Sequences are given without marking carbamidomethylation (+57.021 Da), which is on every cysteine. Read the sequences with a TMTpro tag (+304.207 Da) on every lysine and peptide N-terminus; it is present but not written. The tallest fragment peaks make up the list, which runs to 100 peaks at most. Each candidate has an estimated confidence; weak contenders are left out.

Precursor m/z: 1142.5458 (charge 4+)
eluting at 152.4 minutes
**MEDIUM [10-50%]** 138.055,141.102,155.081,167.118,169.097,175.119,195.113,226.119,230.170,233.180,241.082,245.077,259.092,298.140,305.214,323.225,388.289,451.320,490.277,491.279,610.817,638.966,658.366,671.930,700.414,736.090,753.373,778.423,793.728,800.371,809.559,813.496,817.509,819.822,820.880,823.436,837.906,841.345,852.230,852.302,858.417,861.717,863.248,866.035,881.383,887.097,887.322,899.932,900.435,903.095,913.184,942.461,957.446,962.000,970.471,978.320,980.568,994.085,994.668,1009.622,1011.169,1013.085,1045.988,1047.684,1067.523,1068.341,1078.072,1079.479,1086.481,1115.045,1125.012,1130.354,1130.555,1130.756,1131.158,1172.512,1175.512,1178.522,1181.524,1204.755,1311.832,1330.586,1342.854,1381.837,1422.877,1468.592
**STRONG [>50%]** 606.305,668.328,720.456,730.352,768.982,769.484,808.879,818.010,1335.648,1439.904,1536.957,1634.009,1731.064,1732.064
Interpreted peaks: 175.119 is y1; 490.277 is y4; 700.414 is y6; 813.496 is y7; 1342.854 is y9; 671.930 is y9++; 1439.904 is y10; 720.456 is y10++; 1536.957 is y11; 768.982 is y11++; 1634.009 is y12; 817.509 is y12++; 1731.064 is y13; 866.035 is y13++; 491.279 is b2; 606.305 is b3; 753.373 is b4; 610.817 is b8++; 1335.648 is b9; 668.328 is b9++; 1422.877 is y10-NH3; 808.879 is b12-H3PO4++; 858.417 is b13-H3PO4++; 141.102 is internal PA-CO; 155.081 is internal GP; 167.118 is internal PP-CO; 169.097 is internal PA; 195.113 is internal PP; 226.119 is internal GPA; 245.077 is internal DE; 298.140 is internal PAE; 305.214 is tag ion; 769.484 is y11++ M+1; 818.010 is y12++ M+1; 1732.064 is y13 M+1
Proposed sequence: ADDFPVRDDPS[+79.9663]DVT[+79.9663]DEDEGPAEPPPPPKLPLPAFR
Reliability: 0.90
Modified residues: phosphorylation on S11 and phosphorylation on T14 | Elemental formula: C185[13C]14H304N44[15N]4O70P2 | Theoretical neutral mass: 4566.1530 Da | Precursor error: +0.2 ppm | Explained intensity: 58% | Bonds covered: 14 of 34 | Source protein: Rab-like protein 6 (RABL6, Q3YEC7) | Precursor neutral mass: 4566.154 Da | Order taken from the database: A1-D2, P5-D8, P10-E22, P27-K28, P30-L31, P32-F34

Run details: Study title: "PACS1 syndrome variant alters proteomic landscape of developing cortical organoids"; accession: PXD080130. Organism(s): Homo sapiens. The sample: material: cortical organoids. Digestion was done with trypsin. Spectra were recorded on Orbitrap Fusion Lumos using HCD fragmentation.